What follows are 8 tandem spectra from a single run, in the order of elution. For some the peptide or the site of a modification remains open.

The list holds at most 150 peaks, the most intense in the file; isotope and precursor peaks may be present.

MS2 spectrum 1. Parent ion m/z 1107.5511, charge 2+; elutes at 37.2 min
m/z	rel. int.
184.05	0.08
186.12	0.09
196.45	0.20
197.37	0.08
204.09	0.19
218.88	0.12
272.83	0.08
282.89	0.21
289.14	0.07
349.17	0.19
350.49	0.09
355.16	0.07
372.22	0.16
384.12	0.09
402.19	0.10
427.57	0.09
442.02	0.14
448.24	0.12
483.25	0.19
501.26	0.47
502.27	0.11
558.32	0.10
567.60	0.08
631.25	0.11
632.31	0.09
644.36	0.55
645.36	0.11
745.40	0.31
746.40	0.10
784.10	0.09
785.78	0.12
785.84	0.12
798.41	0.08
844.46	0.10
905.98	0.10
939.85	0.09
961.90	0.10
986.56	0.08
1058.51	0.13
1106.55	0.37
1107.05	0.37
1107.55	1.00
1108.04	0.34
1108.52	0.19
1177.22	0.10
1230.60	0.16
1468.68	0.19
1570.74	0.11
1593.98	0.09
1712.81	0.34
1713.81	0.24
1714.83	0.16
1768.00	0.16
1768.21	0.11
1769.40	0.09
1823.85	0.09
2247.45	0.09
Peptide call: VSGKEPEQQEDAAVTPVVSDK with an M+1 precursor
Confidence in the match: 90%
Share of listed intensity explained: 57%
Marked peaks:
ion	m/z
prec 2+ 13C	1107.55
y6	644.36
b5	501.26
prec 2+	1107.05
prec 2+ 13C2	1108.04
y16	1712.81
y7	745.40
y16 13C	1713.81
b14	1468.68
b5-H2O	483.25
y3	349.17
y12	1230.60
b4	372.22
y4	448.24
y6 13C	645.36
b5 13C	502.27
y7 13C	746.40
int. SGKE	402.19
y8	844.46
int. GK	186.12
y17-H2O	1823.85
y10	986.56
int. PEQ	355.16

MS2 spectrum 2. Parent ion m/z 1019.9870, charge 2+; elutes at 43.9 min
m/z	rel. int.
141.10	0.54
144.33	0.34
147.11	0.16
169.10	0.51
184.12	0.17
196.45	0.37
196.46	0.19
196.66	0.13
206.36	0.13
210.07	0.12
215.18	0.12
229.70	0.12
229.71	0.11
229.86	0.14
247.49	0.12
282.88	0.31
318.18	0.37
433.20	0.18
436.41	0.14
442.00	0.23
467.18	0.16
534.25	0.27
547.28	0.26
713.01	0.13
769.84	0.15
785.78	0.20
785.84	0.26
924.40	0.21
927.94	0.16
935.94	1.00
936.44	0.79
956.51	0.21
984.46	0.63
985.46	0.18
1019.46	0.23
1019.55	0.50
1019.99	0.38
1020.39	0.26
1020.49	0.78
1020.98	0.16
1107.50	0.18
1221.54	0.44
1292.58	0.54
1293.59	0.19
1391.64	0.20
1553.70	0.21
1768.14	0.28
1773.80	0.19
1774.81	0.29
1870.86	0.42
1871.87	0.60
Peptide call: APPPQTNQEEVNSITN(+0.98)GNK
Confidence in the match: 90%
Share of listed intensity explained: 48%
Marked peaks:
ion	m/z
y17 2+	935.94
y17 2+ 13C	936.44
prec 2+ 13C	1020.49
y18 2+	984.46
y17 13C	1871.87
a2	141.10
b2	169.10
y17	1870.86
prec 2+	1019.99
y3	318.18
y16 13C	1774.81
y5	534.25
y16	1773.80
y4	433.20
y1	147.11

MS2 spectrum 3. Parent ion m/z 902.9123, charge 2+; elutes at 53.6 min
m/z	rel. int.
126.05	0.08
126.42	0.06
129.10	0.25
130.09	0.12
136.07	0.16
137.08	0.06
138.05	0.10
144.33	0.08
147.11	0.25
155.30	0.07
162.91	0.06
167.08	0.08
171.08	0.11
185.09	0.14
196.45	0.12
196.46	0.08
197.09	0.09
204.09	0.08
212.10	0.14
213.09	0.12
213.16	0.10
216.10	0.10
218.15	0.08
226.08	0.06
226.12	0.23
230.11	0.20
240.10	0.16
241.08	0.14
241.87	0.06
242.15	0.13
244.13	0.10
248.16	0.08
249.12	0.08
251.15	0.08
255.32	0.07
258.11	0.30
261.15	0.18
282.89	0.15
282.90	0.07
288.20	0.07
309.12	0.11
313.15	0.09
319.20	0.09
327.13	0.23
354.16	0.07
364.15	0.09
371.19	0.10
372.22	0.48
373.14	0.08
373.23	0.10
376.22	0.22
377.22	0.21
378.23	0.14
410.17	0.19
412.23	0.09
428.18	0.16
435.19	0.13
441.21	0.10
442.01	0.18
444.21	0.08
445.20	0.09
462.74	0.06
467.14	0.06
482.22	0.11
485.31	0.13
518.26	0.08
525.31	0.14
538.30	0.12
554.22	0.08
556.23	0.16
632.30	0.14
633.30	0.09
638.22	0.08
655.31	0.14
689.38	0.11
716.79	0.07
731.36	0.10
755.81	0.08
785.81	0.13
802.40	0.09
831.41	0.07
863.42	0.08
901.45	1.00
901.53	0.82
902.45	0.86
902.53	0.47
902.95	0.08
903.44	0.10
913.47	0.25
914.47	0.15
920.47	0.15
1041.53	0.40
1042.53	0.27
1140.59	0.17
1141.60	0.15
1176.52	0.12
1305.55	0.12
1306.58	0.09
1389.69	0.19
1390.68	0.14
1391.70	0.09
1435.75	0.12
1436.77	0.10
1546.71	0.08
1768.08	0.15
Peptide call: QEIQESNMDEDLPQK with an M+1 precursor
Confidence in the match: 99%
Share of listed intensity explained: 17%
Marked peaks:
ion	m/z
y3	372.22
b2	258.11
y1-H2O	129.10
y1	147.11
a2	230.11
b2-H2O	240.10
b2-NH3	241.08
y4	485.31
y1-NH3	130.09
y11	1305.55
y10	1176.52
b4-NH3	482.22
b3	371.19
y3 13C	373.23
y13	1546.71
b3-NH3	354.16

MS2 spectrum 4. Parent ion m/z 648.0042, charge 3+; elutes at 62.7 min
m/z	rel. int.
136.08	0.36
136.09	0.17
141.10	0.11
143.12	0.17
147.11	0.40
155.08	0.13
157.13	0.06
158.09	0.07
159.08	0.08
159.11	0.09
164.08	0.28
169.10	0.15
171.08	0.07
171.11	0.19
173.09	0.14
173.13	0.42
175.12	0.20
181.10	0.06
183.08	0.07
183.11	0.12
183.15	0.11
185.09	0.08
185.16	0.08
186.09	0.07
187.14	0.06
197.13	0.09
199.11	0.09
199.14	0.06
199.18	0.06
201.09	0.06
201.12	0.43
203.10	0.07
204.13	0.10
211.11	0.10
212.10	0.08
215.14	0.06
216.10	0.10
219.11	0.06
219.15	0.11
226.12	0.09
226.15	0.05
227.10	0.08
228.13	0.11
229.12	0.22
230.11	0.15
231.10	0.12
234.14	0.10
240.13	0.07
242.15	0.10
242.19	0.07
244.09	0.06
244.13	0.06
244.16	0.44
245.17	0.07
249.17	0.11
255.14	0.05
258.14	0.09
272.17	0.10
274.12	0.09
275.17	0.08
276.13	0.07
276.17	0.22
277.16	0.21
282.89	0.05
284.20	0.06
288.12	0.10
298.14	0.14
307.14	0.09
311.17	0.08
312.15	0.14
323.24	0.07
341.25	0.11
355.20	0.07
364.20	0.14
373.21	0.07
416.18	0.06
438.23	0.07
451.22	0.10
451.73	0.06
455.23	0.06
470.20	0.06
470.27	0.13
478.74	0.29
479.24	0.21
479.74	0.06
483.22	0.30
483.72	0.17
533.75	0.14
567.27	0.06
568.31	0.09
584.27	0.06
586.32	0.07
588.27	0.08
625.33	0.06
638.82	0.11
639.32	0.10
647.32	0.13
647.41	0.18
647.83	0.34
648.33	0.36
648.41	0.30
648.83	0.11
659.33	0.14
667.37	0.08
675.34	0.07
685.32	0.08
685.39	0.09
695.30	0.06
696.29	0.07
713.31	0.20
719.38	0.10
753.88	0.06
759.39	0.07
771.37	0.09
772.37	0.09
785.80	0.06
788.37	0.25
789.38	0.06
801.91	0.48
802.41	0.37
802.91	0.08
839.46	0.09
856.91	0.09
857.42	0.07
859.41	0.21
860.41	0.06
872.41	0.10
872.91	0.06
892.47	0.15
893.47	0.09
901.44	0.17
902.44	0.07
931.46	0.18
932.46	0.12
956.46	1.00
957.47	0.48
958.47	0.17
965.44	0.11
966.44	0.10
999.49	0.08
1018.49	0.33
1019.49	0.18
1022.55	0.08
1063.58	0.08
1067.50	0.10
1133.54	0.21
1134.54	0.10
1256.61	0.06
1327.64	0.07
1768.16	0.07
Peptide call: LGLSAGSVATQPAETNAEPK with an M+1 precursor
Confidence in the match: 98%
Share of listed intensity explained: 29%
Marked peaks:
ion	m/z
y9	956.46
y9 13C	957.47
y2	244.16
y1	147.11
y9 2+	478.74
y7	788.37
y8	859.41
y9 2+ 13C	479.24
b2	171.11
a2	143.12
y9 13C2	958.47
y6	659.33
int. PAE	298.14
y10-NH3	1067.50
int. SAG	216.10
b8	685.39
b7-H2O	568.31
int. GLS	258.14
b10-H2O	839.46
int. GSV-H2O	226.12
b8-H2O	667.37
y3-H2O	355.20
int. GLS-H2O	240.13
y2 13C	245.17
b7	586.32
y3	373.21
y7 13C	789.38
int. PAETNA	584.27
int. GSV	244.13
y12	1256.61
y9 2+ 13C2	479.74
b3	284.20
y8 13C	860.41
int. AETN	416.18
y2-H2O	226.15

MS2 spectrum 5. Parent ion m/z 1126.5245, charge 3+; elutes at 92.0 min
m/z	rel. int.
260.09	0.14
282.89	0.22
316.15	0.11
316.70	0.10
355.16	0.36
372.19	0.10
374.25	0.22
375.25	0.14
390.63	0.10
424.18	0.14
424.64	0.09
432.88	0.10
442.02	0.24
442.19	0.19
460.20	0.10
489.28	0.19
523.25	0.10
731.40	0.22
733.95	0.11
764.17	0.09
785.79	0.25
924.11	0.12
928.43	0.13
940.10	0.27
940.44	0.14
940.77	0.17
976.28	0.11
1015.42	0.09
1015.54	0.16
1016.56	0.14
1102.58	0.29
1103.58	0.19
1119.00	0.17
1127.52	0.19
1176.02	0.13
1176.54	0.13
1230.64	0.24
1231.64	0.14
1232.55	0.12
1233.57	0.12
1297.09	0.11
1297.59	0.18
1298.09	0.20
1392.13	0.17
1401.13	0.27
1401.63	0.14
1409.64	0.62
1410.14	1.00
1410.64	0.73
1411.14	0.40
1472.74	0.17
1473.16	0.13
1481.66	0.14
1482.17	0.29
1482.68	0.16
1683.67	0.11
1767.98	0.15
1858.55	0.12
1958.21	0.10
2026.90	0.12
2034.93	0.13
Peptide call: VSLDGSPQELNSDSMQTDQNGASGGGLLEDAKR with an M+1 precursor
Confidence in the match: 90%
Share of listed intensity explained: 65%
Marked peaks:
ion	m/z
y27 2+ 13C	1410.14
y27 2+ 13C2	1410.64
y27 2+	1409.64
y27 2+ 13C3	1411.14
int. PQE	355.16
y29 2+ 13C	1482.17
y11	1102.58
y27-NH3 2+	1401.13
y13	1230.64
y3	374.25
y6	731.40
y25 2+ 13C2	1298.09
y4	489.28
int. SPQE	442.19
y11 13C	1103.58
y25 2+ 13C	1297.59
y22 2+	1119.00
y15	1472.74
y10	1015.54
y29 2+ 13C2	1482.68
int. DGS	260.09
y13 13C	1231.64
y27-NH3 2+ 13C	1401.63
y10 13C	1016.56
y29 2+	1481.66
y23 2+	1176.02
y29-NH3 2+	1473.16
y20	2034.93
y24 2+	1232.55
int. SLD	316.15
y25 2+	1297.09

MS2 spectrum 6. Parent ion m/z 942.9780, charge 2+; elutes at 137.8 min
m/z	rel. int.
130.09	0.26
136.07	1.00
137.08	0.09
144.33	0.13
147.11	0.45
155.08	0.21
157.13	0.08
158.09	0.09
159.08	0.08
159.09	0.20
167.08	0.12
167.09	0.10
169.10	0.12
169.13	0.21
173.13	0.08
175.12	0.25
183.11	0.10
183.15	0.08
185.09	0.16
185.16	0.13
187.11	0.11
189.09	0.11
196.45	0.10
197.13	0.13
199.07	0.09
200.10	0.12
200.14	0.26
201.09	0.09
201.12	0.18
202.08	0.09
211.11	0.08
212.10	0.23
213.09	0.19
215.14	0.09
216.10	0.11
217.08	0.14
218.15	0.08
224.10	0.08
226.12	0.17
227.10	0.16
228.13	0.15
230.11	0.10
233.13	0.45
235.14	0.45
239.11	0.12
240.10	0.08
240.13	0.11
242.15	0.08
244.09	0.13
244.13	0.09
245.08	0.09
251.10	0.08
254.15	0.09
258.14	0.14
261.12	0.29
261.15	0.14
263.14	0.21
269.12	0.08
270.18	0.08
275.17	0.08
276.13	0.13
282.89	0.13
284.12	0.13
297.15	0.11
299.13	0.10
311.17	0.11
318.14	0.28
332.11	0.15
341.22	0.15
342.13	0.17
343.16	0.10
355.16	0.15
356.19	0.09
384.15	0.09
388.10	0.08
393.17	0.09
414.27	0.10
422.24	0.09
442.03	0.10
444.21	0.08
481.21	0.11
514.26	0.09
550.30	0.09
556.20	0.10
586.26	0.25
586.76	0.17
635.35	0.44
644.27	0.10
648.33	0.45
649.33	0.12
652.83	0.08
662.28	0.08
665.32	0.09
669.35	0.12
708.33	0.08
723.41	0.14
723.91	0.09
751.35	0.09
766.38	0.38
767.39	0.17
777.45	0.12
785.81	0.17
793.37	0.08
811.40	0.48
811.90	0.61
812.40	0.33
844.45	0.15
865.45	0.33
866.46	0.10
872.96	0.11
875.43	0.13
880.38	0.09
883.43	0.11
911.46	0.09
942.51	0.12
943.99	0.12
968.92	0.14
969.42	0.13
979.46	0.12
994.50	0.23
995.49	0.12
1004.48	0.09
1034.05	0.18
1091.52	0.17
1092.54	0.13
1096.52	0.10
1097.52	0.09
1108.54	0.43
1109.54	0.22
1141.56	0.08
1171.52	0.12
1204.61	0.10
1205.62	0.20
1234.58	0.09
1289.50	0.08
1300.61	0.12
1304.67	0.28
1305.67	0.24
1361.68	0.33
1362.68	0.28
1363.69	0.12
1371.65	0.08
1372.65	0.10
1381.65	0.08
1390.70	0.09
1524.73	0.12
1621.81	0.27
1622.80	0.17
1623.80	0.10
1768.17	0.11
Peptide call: YVPYGPVNEVMPYLSR with an M+1 precursor
Confidence in the match: 99%
Share of listed intensity explained: 37%
Marked peaks:
ion	m/z
imm Y	136.07
y14 2+ 13C	811.90
y14 2+	811.40
a2	235.14
y5	635.35
y9	1108.54
y6	766.38
y12	1361.68
y14 2+ 13C2	812.40
y7	865.45
int. PYG	318.14
y12 13C	1362.68
y11	1304.67
y14	1621.81
y1	175.12
y11 13C	1305.67
y8	994.50
y9 13C	1109.54
b2	263.14
y9-NH3	1091.52
y14 13C	1622.80
y6 13C	767.39
y9-NH3 13C	1092.54
y13	1524.73
y12 13C2	1363.69
int. PVN	311.17
y7 13C	866.46
y14 13C2	1623.80
int. VNE	343.16
int. PYGPV	514.26
int. GPV	254.15
y1-NH3	158.09
imm Y 13C	137.08
y11 2+	652.83

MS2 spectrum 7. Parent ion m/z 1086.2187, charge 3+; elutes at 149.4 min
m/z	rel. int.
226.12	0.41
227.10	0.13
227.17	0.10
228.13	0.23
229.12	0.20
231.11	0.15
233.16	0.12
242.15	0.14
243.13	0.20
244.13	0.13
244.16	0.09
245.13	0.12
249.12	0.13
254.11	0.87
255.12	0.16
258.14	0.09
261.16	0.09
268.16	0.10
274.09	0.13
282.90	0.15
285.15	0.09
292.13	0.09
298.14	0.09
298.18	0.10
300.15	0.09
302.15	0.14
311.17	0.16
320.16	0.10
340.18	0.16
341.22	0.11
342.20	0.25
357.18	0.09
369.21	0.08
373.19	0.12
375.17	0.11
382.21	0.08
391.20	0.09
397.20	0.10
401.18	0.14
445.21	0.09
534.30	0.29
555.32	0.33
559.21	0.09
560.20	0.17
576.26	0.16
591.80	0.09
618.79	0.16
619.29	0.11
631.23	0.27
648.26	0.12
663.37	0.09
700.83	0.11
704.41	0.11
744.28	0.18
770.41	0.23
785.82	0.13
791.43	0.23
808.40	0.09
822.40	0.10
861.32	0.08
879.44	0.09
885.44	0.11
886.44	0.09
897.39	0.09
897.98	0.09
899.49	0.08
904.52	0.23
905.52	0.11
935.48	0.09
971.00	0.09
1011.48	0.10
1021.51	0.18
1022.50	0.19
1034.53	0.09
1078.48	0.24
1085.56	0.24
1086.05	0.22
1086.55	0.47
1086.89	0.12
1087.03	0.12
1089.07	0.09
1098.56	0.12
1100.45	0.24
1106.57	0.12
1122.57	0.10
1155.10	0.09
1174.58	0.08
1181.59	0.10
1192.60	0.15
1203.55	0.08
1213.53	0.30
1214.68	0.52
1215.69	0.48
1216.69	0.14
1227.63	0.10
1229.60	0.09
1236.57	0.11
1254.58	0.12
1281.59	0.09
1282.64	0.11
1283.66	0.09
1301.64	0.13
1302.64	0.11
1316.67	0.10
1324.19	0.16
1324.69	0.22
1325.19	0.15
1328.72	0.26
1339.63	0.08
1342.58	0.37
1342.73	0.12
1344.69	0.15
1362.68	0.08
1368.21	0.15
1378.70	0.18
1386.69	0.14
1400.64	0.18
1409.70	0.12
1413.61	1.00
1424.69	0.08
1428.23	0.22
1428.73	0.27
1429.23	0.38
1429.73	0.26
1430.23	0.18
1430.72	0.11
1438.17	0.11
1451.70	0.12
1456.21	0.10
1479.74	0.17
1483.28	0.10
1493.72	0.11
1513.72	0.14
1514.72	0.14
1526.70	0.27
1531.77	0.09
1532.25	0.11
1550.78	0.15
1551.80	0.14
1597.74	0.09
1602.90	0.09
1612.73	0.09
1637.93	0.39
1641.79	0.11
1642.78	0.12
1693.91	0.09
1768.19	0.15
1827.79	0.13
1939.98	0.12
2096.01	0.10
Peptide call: FTAAMSPELIQQFLQATVSGLHDSQPPSVR with an M+1 precursor
Confidence in the match: 50%
Other contenders: FTAAMSPELIQQFLQ(+0.98)ATVSGLHDSQPPSVR (confidence 25%); FTAAMSPELIQ(+0.98)QFLQATVSGLHDSQPPSVR (confidence 5%); FTAAMSPELIQQ(+0.98)FLQATVSGLHDSQPPSVR (confidence 5%)
Marked peaks for the first candidate:
ion	m/z
y5	555.32
y7	770.41
y24 2+ 13C	1324.69
y9	1022.50
y13	1378.70
y14	1479.74
y24 2+	1324.19
y24 2+ 13C2	1325.19
y15	1550.78
y11	1192.60
b2-H2O	231.11
b3-H2O	302.15
b2	249.12
b4-H2O	373.19
y8	885.44
b3	320.16
b4	391.20
y8 13C	886.44
y20-H2O 2+	1089.07
y26-NH3 2+	1424.69
y11-H2O	1174.58

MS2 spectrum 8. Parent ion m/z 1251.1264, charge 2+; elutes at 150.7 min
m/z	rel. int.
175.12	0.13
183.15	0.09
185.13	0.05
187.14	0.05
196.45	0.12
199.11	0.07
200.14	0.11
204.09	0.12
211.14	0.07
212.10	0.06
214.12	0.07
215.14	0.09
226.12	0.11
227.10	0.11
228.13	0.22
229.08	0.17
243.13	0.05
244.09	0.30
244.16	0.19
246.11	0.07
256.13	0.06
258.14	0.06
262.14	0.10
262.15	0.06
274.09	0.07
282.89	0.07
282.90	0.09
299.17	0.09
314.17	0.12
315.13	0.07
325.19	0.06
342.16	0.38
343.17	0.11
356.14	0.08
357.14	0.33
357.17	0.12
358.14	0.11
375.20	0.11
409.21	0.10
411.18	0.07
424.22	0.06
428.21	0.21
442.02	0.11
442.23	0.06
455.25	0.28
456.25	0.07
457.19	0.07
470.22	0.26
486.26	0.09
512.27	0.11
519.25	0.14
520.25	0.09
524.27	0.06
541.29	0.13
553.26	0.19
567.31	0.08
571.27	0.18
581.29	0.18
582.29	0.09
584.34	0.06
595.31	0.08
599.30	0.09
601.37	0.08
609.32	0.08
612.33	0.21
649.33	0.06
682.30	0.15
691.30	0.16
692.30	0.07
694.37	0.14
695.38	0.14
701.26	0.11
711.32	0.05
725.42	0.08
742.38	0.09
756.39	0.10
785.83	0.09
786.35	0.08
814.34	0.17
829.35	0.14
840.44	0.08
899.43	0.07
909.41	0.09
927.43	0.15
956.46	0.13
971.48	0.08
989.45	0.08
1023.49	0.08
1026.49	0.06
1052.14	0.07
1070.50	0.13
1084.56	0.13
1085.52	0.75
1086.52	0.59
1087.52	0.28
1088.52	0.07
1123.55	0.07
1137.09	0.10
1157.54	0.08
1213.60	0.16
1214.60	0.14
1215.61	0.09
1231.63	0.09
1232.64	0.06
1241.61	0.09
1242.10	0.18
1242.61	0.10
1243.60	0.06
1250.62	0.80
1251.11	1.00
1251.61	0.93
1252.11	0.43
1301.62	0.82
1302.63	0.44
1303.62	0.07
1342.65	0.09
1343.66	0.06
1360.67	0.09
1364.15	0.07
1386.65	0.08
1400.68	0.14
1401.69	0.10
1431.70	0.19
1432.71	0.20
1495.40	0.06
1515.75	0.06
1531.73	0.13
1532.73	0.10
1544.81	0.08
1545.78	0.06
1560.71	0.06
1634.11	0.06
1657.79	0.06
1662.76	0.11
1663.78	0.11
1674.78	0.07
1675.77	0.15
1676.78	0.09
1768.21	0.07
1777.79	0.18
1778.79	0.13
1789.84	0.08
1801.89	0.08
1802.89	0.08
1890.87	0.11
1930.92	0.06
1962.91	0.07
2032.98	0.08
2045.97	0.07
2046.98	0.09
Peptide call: NLEALALDMM(+15.99)VPEETEDLILPK with an M+1 precursor
Confidence in the match: 75%
Other contenders: NLEALALDM(+15.99)MVPEETEDLILPK with an M+1 precursor (confidence 5%)
Too few site-determining ions to place the modification firmly.
Marked peaks for the first candidate:
ion	m/z
b2	228.13
b4	428.21
b6	612.33
y2	244.16
prec-NH3 2+	1242.10
b5	541.29
b3	357.17
a2	200.14
y13-H2O 2+	756.39
prec-NH3 2+ 13C	1242.61
prec-H2O 2+	1241.61
b6-NH3	595.31
b9	971.48
b7	725.42
b8	840.44
b4-NH3	411.18
a6	584.34
b5-NH3	524.27

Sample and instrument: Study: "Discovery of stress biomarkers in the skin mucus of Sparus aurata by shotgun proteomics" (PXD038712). The biological material was derived from Sparus aurata. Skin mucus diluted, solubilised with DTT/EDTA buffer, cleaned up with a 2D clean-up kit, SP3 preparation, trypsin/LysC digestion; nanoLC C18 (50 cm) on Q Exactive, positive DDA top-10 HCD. The sample: material: skin mucus; treatment: hypoxia. The digesting enzyme was trypsin. Mass spectrometer: Q Exactive.